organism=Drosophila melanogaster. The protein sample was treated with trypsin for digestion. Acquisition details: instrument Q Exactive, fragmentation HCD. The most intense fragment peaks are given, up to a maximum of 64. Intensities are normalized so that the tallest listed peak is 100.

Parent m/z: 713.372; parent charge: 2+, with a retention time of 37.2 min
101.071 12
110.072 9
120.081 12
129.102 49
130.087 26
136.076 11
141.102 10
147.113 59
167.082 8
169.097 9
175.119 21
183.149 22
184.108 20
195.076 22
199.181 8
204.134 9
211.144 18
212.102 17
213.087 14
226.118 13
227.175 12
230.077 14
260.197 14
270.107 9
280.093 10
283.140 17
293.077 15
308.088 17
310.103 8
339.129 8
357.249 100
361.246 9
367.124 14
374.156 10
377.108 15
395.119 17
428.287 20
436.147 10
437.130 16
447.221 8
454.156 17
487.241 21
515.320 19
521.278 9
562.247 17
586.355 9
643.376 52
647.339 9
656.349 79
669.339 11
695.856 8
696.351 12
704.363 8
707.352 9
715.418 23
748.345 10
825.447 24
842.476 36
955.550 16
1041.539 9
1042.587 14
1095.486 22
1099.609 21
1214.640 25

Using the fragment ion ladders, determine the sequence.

The neutral mass is 1424.729 Da for the 2+ precursor at m/z 713.372.

y ions, from the C-terminus, starting at water plus a proton (19.018):
y1 147.113: +128.095 = K
y2 260.197: +113.084 = L/I
y3 357.249: +97.052 = P
y4 428.287: +71.038 = A
y5 515.320: +87.033 = S
y6 586.355: +71.035 = A
y7 643.376: +57.021 = G
y9 842.476: +199.100 = a gap (could be A + Q, in either order)
y10 955.550: +113.074 = L/I
y11 1042.587: +87.037 = S
y12 1099.609: +57.022 = G
y13 1214.640: +115.031 = tentatively D
Remaining mass between the last y ion and MH+: 211.10 = a gap (could be N + P, in either order)

From these steps alone: [gap 211.10][gap 115.031]GSL[gap 199.100]GASAPLK. L stands for leucine or isoleucine, which have the same mass.

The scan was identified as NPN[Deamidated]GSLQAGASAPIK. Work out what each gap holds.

- NP: calculated 211.096, observed 211.10
- N[Deamidated]: calculated 115.027, observed 115.031
- QA: calculated 199.096, observed 199.100
The peptide's calculated mass is 1424.726 Da.

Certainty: 99%
Fragment annotation:
mz,ion
101.07,imm. Q
129.10,y1-H2O
130.09,y1-NH3
141.10,int AP-CO
147.11,y1
169.10,int AP
183.15,int PI-CO
184.11,a2
195.08,b2-NH3
211.14,int PI
212.10,b2
213.09,int PN[Deamidated]
260.20,y2
270.11,int PN[Deamidated]G
310.10,b3-NH3
357.25,y3
367.12,b4-NH3
428.29,y4
454.16,b5-NH3
515.32,y5
586.36,y6
643.38,y7
647.34,y14-H2O++
656.35,y14++
704.36,prec-H2O++
825.45,y9-NH3
842.48,y9
955.55,y10
1042.59,y11
1099.61,y12
1214.64,y13